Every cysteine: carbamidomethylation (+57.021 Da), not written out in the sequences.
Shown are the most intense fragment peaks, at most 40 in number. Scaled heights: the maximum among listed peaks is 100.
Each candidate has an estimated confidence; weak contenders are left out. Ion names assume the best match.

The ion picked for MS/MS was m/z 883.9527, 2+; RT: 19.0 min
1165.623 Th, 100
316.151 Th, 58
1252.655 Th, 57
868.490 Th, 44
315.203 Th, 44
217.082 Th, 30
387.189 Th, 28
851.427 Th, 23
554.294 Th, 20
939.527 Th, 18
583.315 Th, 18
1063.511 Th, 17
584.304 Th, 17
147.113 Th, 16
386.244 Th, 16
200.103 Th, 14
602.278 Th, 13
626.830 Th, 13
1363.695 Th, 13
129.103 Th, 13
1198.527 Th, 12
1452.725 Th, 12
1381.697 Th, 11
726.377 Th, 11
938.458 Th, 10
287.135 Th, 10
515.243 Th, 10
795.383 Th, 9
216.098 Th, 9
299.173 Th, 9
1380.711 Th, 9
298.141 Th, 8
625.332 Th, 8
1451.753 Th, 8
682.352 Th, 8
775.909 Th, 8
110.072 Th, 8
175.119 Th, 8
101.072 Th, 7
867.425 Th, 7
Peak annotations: y(1) 147.113, y(3) 315.203, y(4) 386.244, y(8) 868.490, y(9) 939.527, y(11) 1165.623, y(11)++ 583.315, y(12) 1252.655, y(12)++ 626.830, y(13) 1380.711, y(14) 1451.753, y(14)++ 726.377, y(15)++ 775.909, b(2) 217.082, b(3) 316.151, b(4) 387.189, b(5) 515.243, b(6) 602.278, y(1)-H2O 129.103, y(6)-H2O 625.332, y(13)-NH3 1363.695, y(13)-NH3++ 682.352, b(3)-H2O 298.141, internal-AQ 200.103, internal-QS 216.098, internal-AQS 287.135, internal-VAQ 299.173, internal-PKQEA 554.294, imm. Q 101.072
Candidate peptides:
1) TDVAQSPEAPKQEAPAK - almost certain, 99%
PTMs: none
Elemental formula: C75H123N21O28
Theoretical neutral mass: 1765.8846 Da
Explained intensity: 82%
Bond coverage: 10 of 16
Protein: Ribosome-binding protein 1 (RRBP1, Q9P2E9)
Residues: 610-626

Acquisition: The sample under study is from Homo sapiens. The sample: material: liver tissue; method: LC-MS/MS, Q Exactive HF. Fragmented using HCD.